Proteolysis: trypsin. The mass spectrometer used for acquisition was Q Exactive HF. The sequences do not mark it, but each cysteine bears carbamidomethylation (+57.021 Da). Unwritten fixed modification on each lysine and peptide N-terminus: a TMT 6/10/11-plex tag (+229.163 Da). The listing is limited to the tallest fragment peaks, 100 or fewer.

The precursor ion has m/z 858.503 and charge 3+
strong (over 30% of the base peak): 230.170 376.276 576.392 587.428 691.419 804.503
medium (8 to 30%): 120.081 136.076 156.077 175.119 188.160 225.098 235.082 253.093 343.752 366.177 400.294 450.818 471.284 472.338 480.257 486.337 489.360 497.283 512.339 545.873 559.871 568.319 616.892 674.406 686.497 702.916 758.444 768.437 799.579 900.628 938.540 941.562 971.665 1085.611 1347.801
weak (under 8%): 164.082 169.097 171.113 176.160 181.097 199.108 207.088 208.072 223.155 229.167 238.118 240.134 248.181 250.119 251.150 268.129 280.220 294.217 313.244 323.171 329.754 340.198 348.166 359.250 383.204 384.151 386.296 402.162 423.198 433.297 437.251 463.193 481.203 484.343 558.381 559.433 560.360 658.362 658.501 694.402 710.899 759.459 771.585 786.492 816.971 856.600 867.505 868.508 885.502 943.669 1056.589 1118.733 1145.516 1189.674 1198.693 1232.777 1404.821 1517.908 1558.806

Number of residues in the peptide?
Its length is 17 residues.

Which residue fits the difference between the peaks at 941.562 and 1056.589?
That is a gap of 115.027, so it matches asparagine (N) with deamidation (residue mass 115.027).

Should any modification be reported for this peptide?
The answer is yes: deamidation on N11.

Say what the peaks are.
y1 (376.28), y2 (489.36), y3 (576.39), y4 (691.42), y5 (804.50), y6 (941.56), y6++ (471.28), y7 (1056.59), b1 (587.43), b1++ (294.22), b2 (686.50), b2++ (343.75), b3 (799.58), b3++ (400.29), b4 (900.63), b4++ (450.82), b5 (971.67), b5++ (486.34), b6 (1118.73), b6++ (559.87), b7 (1232.78), b7++ (616.89), b8 (1347.80), b8++ (674.41), b9 (1404.82), b9++ (702.92), b10 (1517.91), b10++ (759.46), b11++ (816.97), b12++ (885.50), y1-NH3 (359.25), y2-NH3 (472.34), y3-H2O (558.38), y5-H2O (786.49), b9-NH3++ (694.40), a1 (559.43), a2 (658.50), a3 (771.59), a5 (943.67), internal GL (171.11), internal HL-CO (223.16), internal N[+0.9840]H-CO (225.10), internal HL (251.15), internal N[+0.9840]H (253.09), internal LN[+0.9840]H (366.18), internal GLN[+0.9840]H (423.20), internal N[+0.9840]HLD (481.20), immonium F (120.08), intact tag (230.17)

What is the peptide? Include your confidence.
KVITAFNDGLN[+0.9840]HLDSLK
Confidence: 0.99
Alternative assignments: n/a

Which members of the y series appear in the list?
y1, y2, y3, y4, y5, y6 and y7.